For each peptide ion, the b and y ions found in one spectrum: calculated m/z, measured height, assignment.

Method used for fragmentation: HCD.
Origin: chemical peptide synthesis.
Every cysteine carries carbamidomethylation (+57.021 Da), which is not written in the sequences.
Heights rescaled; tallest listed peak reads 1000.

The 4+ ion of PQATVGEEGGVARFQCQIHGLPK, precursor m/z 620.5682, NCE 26
147.1128=172 "y(1)+", 226.1186=869 "b(2)+", 244.1656=434 "y(2)+", 276.1686=75 "y(5)++", 297.1557=379 "b(3)+", 398.2034=191 "b(4)+",
414.2711=119 "y(4)+", 476.7553=47 "y(8)++", 497.2718=336 "b(5)+", 518.6172=67 "y(13)+++", 537.6243=81 "y(14)+++", 554.2933=256 "b(6)+",
556.6315=394 "y(15)+++", 599.6457=384 "y(16)+++", 626.8177=76 "b(13)++", 642.6599=104 "y(17)+++", 661.6670=267 "y(18)+++", 683.3359=395 "b(7)+",
689.3339=145 "b(19)+++", 692.3693=119 "y(11)++", 694.6898=207 "y(19)+++", 700.3519=81 "b(14)++", 708.3411=230 "b(20)+++", 727.8879=418 "y(12)++",
728.3724=572 "y(20)+++", 746.0358=392 "b(21)+++", 752.0514=458 "y(21)+++", 764.3812=115 "b(15)++", 777.4221=198 "y(13)++", 778.3867=172 "b(22)+++",
794.7376=131 "y(22)+++", 805.9329=368 "y(14)++", 834.4435=1000 "y(15)++", 898.9648=296 "y(16)++", 963.4861=123 "y(17)++", 991.9969=301 "y(18)++",
1041.5311=114 "y(19)++"

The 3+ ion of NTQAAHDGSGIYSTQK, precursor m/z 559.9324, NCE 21
147.1128=22 "y(1)+", 216.0979=341 "b(2)+", 275.1714=10 "y(2)+", 312.1484=10 "b(6)++", 313.6609=133 "y(5)++", 344.1565=45 "b(3)+",
369.6619=11 "b(7)++", 370.2029=41 "y(6)++", 376.2191=27 "y(3)+", 398.1726=23 "b(8)++", 398.7136=48 "y(7)++", 415.1936=39 "b(4)+",
441.6887=53 "b(9)++", 442.2296=9 "y(8)++", 463.2511=134 "y(4)+", 470.1994=75 "b(10)++", 486.2307=9 "b(5)+", 526.7414=149 "b(11)++",
528.2538=17 "y(10)++", 596.7833=61 "y(11)++", 608.2731=46 "b(12)++", 623.2896=15 "b(6)+", 626.3144=580 "y(5)+", 632.3018=166 "y(12)++",
651.7891=8 "b(13)++", 667.8204=513 "y(13)++", 702.3129=8 "b(14)++", 731.8497=1000 "y(14)++", 738.3165=5 "b(7)+", 739.3985=39 "y(6)+",
766.3422=14 "b(15)++", 782.3735=131 "y(15)++", 795.3380=17 "b(8)+", 796.4199=71 "y(7)+", 882.3701=35 "b(9)+", 939.3915=141 "b(10)+",
1052.4756=47 "b(11)+", 1055.5004=24 "y(10)+"

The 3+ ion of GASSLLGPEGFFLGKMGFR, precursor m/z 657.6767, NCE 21
129.0659=21 "b(2)+", 175.1190=4 "y(1)+", 216.0979=24 "b(3)+", 303.1299=18 "b(4)+", 348.1865=5 "y(6)++", 379.2088=3 "y(3)+",
416.2140=110 "b(5)+", 529.2980=129 "b(6)+", 551.7969=5 "y(9)++", 580.3077=17 "y(10)++", 586.3195=48 "b(7)+", 693.3553=233 "y(12)++",
695.3657=8 "y(6)+", 721.8661=1000 "y(13)++", 778.4081=636 "y(14)++", 808.4498=5 "y(7)+", 834.9501=101 "y(15)++", 869.4363=5 "b(10)+",
878.4662=67 "y(16)++", 921.9822=67 "y(17)++", 955.5182=5 "y(8)+"

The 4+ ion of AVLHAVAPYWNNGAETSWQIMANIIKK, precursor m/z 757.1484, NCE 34
147.1128=113 "y(1)+", 171.1128=56 "b(2)+", 275.2078=221 "y(2)+", 284.1969=20 "b(3)+", 331.7029=22 "b(7)++", 380.2292=181 "b(8)++",
388.2918=134 "y(3)+", 409.2519=13 "y(7)++", 421.2558=233 "b(4)+", 461.7609=10 "b(9)++", 465.7939=23 "y(8)++", 478.2709=10 "y(12)+++",
492.2929=456 "b(5)+", 501.3759=53 "y(4)+", 529.8232=18 "y(9)++", 554.8005=37 "b(10)++", 591.3613=486 "b(6)+", 611.8220=14 "b(11)++",
615.4188=104 "y(5)+", 622.8629=33 "y(10)++", 662.3984=1000 "b(7)+", 666.3788=48 "y(11)++", 668.8435=10 "b(12)++", 686.4559=186 "y(6)+",
697.3542=29 "b(13)++", 716.9027=71 "y(12)++", 759.4512=53 "b(8)+", 781.4240=88 "y(13)++", 816.9425=32 "y(14)++", 817.4964=317 "y(7)+",
845.4532=108 "y(15)++", 902.4747=79 "y(16)++", 922.5145=369 "b(9)+", 930.5805=241 "y(8)+", 959.4962=58 "y(17)++", 960.4936=23 "b(26)+++",
1052.5359=22 "y(18)++", 1058.6390=170 "y(9)+", 1108.5939=44 "b(10)+", 1244.7184=108 "y(10)+", 1331.7504=85 "y(11)+", 1432.7981=65 "y(12)+",
1561.8407=28 "y(13)+"

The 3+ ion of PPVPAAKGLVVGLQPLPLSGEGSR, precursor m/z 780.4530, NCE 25
175.1190=7 "y(1)+", 262.1510=2 "y(2)+", 294.1812=226 "b(3)+", 319.1725=31 "y(3)+", 391.2340=7 "b(4)+", 401.7063=237 "y(8)++",
416.2580=11 "b(9)++", 448.2150=5 "y(4)+", 458.2484=16 "y(9)++", 462.2711=26 "b(5)+", 465.7922=63 "b(10)++", 505.2365=35 "y(5)+",
506.7747=311 "y(10)++", 515.3264=133 "b(11)++", 533.3082=66 "b(6)+", 543.8372=58 "b(12)++", 570.8040=75 "y(11)++", 592.2686=59 "y(6)+",
600.3792=240 "b(13)++", 627.3461=9 "y(12)++", 661.4032=32 "b(7)+", 664.4084=1000 "b(14)++", 712.9348=71 "b(15)++", 718.4246=7 "b(8)+",
769.4769=234 "b(16)++", 802.4053=562 "y(8)+", 831.5087=24 "b(9)+", 874.5453=9 "b(18)++", 915.4894=43 "y(9)+", 918.0613=3 "b(19)++",
930.5771=50 "b(10)+", 1012.5422=969 "y(10)+", 1023.5889=43 "y(21)++", 1029.6455=44 "b(11)+", 1073.1232=4 "y(22)++", 1086.6670=21 "b(12)+",
1121.6495=8 "y(23)++", 1140.6007=91 "y(11)+", 1199.7511=64 "b(13)+", 1253.6848=15 "y(12)+", 1310.7063=55 "y(13)+", 1327.8097=99 "b(14)+",
1409.7747=14 "y(14)+", 1537.9464=7 "b(16)+"

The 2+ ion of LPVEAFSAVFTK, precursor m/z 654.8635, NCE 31
147.1128=116 "y(1)+", 211.1441=487 "b(2)+", 248.1605=222 "y(2)+", 310.2125=134 "b(3)+", 395.2289=321 "y(3)+", 400.2211=5 "y(7)++",
439.2551=157 "b(4)+", 494.2973=126 "y(4)+", 510.2922=79 "b(5)+", 549.7951=10 "y(10)++", 565.3344=99 "y(5)+", 598.3215=1000 "y(11)++",
652.3665=262 "y(6)+", 657.3607=23 "b(6)+", 744.3926=16 "b(7)+", 799.4349=379 "y(7)+", 815.4298=44 "b(8)+", 870.4720=521 "y(8)+",
914.4982=54 "b(9)+", 999.5146=977 "y(9)+", 1061.5667=7 "b(10)+", 1098.5830=533 "y(10)+", 1195.6357=115 "y(11)+"

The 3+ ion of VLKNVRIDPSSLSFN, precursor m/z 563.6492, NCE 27
133.0608=1000 "y(1)+", 213.1598=71 "b(2)+", 280.1292=341 "y(2)+", 341.2547=6 "b(3)+", 367.1612=45 "y(3)+", 469.7927=53 "b(8)++",
480.2453=3 "y(4)+", 518.3191=5 "b(9)++", 554.3661=6 "b(5)+", 561.8351=76 "b(10)++", 605.3511=258 "b(11)++", 661.8932=300 "b(12)++",
705.4092=601 "b(13)++", 710.4672=10 "b(6)+", 738.8939=6 "y(13)++", 778.9434=168 "b(14)++", 823.5512=9 "b(7)+", 938.5782=78 "b(8)+",
1122.6630=7 "b(10)+", 1209.6949=15 "b(11)+", 1409.8110=7 "b(13)+"

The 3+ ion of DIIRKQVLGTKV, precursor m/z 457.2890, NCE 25
118.0863=139 "y(1)+", 229.1183=146 "b(2)+", 246.1812=45 "y(2)+", 259.1708=11 "y(5)++", 342.2024=15 "b(3)+", 347.2289=12 "y(3)+",
372.7343=24 "y(7)++", 377.7321=118 "b(6)++", 404.2504=215 "y(4)+", 427.2664=165 "b(7)++", 436.7818=24 "y(8)++", 483.8084=118 "b(8)++",
498.3035=39 "b(4)+", 512.3191=17 "b(9)++", 514.8324=114 "y(9)++", 517.3344=232 "y(5)+", 562.8430=114 "b(10)++", 571.3744=1000 "y(10)++",
616.4028=96 "y(6)+", 626.3984=127 "b(5)+", 626.8904=423 "b(11)++", 754.4570=27 "b(6)+", 853.5254=15 "b(7)+"

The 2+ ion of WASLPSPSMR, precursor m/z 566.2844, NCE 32
175.1190=34 "y(1)+", 258.1237=197 "b(2)+", 306.1594=6 "y(2)+", 337.6682=66 "y(6)++", 345.1557=204 "b(3)+", 393.1915=3 "y(3)+",
394.2102=7 "y(7)++", 458.2398=8 "b(4)+", 490.2442=57 "y(4)+", 577.2762=42 "y(5)+", 674.3290=1000 "y(6)+", 787.4131=96 "y(7)+",
874.4451=409 "y(8)+", 945.4822=141 "y(9)+"

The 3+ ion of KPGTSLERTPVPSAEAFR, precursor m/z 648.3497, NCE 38
175.1190=244 "y(1)+", 226.1550=61 "b(2)+", 283.1765=13 "b(3)+", 297.1557=15 "y(5)++", 322.1874=27 "y(2)+", 389.1981=45 "y(7)++",
393.2245=184 "y(3)+", 435.2456=9 "b(8)++", 522.2671=23 "y(4)+", 534.2958=9 "b(10)++", 583.8300=9 "b(11)++", 593.3042=71 "y(5)+",
615.8331=115 "y(11)++", 680.3362=134 "y(6)+", 711.3910=10 "b(14)++", 713.3828=17 "b(7)+", 736.8964=44 "y(13)++", 775.9123=19 "b(15)++",
777.3890=456 "y(7)+", 780.4125=119 "y(14)++", 811.4308=9 "b(16)++", 830.9363=120 "y(15)++", 859.4470=490 "y(16)++", 869.4839=10 "b(8)+",
876.4574=32 "y(8)+", 907.9734=1000 "y(17)++", 973.5101=261 "y(9)+", 1074.5579=97 "y(10)+"

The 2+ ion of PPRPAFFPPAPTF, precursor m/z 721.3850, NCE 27
166.0863=12 "y(1)+", 195.1128=8 "b(2)+", 267.1339=82 "y(2)+", 333.6897=2 "b(6)++", 351.2139=102 "b(3)+", 364.1867=964 "y(3)+",
407.2239=51 "b(7)++", 435.2238=16 "y(4)+", 448.2667=8 "b(4)+", 455.7503=225 "b(8)++", 504.2767=97 "b(9)++", 519.3038=11 "b(5)+",
532.2766=67 "y(5)+", 539.7953=291 "b(10)++", 588.3217=100 "b(11)++", 629.3293=530 "y(6)+", 638.8455=207 "b(12)++", 666.3722=84 "b(6)+",
672.8586=41 "y(12)++", 776.3978=44 "y(7)+", 813.4406=542 "b(7)+", 910.4934=79 "b(8)+", 1007.5461=15 "b(9)+", 1078.5833=1000 "b(10)+",
1091.5560=47 "y(10)+", 1247.6571=7 "y(11)+", 1344.7100=27 "y(12)+"

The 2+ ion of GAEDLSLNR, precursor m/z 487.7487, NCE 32
129.0659=340 "b(2)+", 175.1190=112 "y(1)+", 258.1085=77 "b(3)+", 289.1619=149 "y(2)+", 301.6847=9 "y(5)++", 373.1354=100 "b(4)+",
402.2459=246 "y(3)+", 486.2195=12 "b(5)+", 489.2780=1000 "y(4)+", 602.3621=604 "y(5)+", 717.3890=655 "y(6)+", 846.4316=319 "y(7)+"